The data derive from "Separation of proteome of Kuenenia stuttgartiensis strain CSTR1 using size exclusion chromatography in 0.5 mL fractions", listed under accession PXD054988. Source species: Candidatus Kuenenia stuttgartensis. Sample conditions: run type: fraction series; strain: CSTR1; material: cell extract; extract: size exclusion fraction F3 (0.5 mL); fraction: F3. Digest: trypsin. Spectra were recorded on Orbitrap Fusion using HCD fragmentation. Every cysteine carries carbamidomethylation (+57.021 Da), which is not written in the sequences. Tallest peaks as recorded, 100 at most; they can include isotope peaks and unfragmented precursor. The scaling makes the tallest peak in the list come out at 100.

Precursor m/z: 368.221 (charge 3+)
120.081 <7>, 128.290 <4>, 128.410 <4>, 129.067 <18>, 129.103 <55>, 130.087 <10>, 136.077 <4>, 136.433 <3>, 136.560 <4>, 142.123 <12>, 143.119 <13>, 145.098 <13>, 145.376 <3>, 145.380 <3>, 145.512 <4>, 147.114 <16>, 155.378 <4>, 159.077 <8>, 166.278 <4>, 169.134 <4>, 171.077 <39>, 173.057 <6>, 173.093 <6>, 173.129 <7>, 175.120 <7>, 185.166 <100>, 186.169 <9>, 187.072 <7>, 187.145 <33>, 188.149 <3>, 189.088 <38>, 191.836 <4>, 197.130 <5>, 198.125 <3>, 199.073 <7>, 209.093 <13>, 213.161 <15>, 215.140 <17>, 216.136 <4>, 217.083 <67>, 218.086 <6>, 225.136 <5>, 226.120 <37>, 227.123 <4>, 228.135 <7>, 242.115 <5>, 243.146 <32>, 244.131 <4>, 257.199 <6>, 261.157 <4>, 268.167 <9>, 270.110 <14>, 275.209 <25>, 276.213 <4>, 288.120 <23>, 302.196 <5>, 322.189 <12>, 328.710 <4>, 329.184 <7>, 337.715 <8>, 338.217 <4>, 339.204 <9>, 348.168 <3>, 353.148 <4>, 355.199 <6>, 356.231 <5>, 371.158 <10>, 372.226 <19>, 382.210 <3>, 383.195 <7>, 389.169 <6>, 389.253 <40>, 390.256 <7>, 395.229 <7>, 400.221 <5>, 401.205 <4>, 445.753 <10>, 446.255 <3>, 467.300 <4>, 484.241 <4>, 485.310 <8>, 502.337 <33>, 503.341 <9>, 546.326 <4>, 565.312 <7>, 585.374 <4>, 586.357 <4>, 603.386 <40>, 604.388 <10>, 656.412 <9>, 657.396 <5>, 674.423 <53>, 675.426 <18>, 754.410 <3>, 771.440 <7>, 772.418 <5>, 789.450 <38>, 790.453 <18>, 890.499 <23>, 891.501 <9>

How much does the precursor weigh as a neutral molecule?
1101.641 Da [(m/z − 1.00728) × 3].

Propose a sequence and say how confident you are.
VITDATLNKK
Confidence in the match: 0.99

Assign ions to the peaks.
y1 147.114
y2 275.209
y3 389.253
y4 502.337
y5 603.386
y5++ 302.196
y6 674.423
y6++ 337.715
y7 789.450
y7++ 395.229
y8 890.499
y8++ 445.753
b2 213.161
y1-H2O 129.103
y1-NH3 130.087
y2-H2O 257.199
y3-NH3 372.226
y4-NH3 485.310
y5-H2O 585.374
y5-NH3 586.357
y6-H2O 656.412
y6-NH3 657.396
y6-H2O++ 328.710
y7-H2O 771.440
y7-NH3 772.418
a2 185.166
internal AT-CO 145.098
internal DA-CO 159.077
internal AT 173.093
internal DA 187.072
internal IT-CO 187.145
internal TD-CO 189.088
internal IT-H2O 197.130
internal TD-H2O 199.073
internal IT 215.140
internal TD 217.083
internal LN 228.135
internal NK 243.146
internal TDA-H2O 270.110
internal TDA 288.120
internal TLN 329.184
internal LNK 356.231
internal TDAT 389.169
internal ATLN 400.221
internal ITDA 401.205
a2 isotope 186.169
internal IT-CO isotope 188.149
internal TD isotope 218.086
y2 isotope 276.213
y6++ isotope 338.217
y3 isotope 390.256
y8++ isotope 446.255
y4 isotope 503.341
y5 isotope 604.388
y6 isotope 675.426
y7 isotope 790.453
y8 isotope 891.501

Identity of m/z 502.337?
The peak at m/z 502.337 is assigned to y4, which represents the last 4 residues (LNKK), charge 1+.